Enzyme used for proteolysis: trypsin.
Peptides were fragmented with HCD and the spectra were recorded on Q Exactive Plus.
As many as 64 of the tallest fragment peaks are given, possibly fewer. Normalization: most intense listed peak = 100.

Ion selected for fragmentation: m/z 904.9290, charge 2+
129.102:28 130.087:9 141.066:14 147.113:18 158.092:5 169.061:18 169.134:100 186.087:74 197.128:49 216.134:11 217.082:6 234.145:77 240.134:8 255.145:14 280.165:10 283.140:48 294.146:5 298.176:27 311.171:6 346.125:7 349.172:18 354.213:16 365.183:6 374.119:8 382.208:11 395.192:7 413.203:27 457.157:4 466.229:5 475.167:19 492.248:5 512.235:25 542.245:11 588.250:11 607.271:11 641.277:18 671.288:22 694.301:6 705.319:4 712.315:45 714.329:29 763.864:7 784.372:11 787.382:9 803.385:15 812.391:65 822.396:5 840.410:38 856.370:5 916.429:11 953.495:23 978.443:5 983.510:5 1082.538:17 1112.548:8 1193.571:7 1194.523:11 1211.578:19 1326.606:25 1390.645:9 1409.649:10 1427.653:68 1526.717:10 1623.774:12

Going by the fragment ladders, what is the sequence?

For precursor m/z 904.9290 and charge 2+: neutral mass 1807.843 Da.

For the y series, read from the C-terminus and start from water plus a proton (19.018):
y1 147.113: +128.095 = K
y2 234.145: +87.032 = S
y3 349.172: +115.027 = D
y4 512.235: +163.063 = Y
y5 641.277: +129.042 = E
y6 712.315: +71.038 = A
y7 840.410: +128.095 = K
y8 953.495: +113.085 = L/I
y9 1082.538: +129.043 = E
y10 1211.578: +129.040 = E
y11 1326.606: +115.028 = D
y12 1427.653: +101.047 = T
y13 1526.717: +99.064 = V
y14 1623.774: +97.057 = P
Remaining mass between the last y ion and MH+: 185.08 = a gap that may be A + N, or G + Q (this step gives no order)

b ions, from the N-terminus, starting at a proton (1.007):
b2 186.087: +185.080 = a gap that may be A + N, or G + Q (this step gives no order)
b3 283.140: +97.053 = P
b4 382.208: +99.068 = V
b 856.370: +474.162 = residues not identified by this step

Putting the steps together: [185.080 Da]PVTDEELKAEYDSK. This is not a full sequence. Read L as L or I.

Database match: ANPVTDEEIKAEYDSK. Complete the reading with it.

185.080 Da is AN, whose residues add up to 185.080.
Its calculated mass is 1807.848 Da, and the precursor gives 1807.843.

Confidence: confident
Peaks accounted for:
| m/z | ion |
|---|---|
| 147.113 | y1 |
| 234.145 | y2 |
| 349.172 | y3 |
| 512.235 | y4 |
| 641.277 | y5 |
| 712.315 | y6 |
| 840.410 | y7 |
| 953.495 | y8 |
| 1082.538 | y9 |
| 1211.578 | y10 |
| 1326.606 | y11 |
| 1427.653 | y12 |
| 714.329 | y12++ |
| 1526.717 | y13 |
| 763.864 | y13++ |
| 1623.774 | y14 |
| 812.391 | y14++ |
| 186.087 | b2 |
| 283.140 | b3 |
| 382.208 | b4 |
| 856.370 | b8 |
| 129.102 | y1-H2O |
| 130.087 | y1-NH3 |
| 216.134 | y2-H2O |
| 694.301 | y6-H2O |
| 822.396 | y7-H2O |
| 1193.571 | y10-H2O |
| 1409.649 | y12-H2O |
| 705.319 | y12-H2O++ |
| 803.385 | y14-H2O++ |
| 169.061 | b2-NH3 |
| 365.183 | b4-NH3 |
| 466.229 | b5-NH3 |
| 158.092 | a2 |
| 255.145 | a3 |
| 354.213 | a4 |
| 169.134 | internal PV-CO |
| 197.128 | internal PV |
| 217.082 | internal TD |
| 280.165 | internal PVT-H2O |
| 298.176 | internal PVT |
| 311.171 | internal NPV |
| 346.125 | internal TDE |
| 374.119 | internal DEE |
| 413.203 | internal PVTD |
| 475.167 | internal TDEE |
| 492.248 | internal KAEY |
| 542.245 | internal PVTDE |
| 671.288 | internal PVTDEE |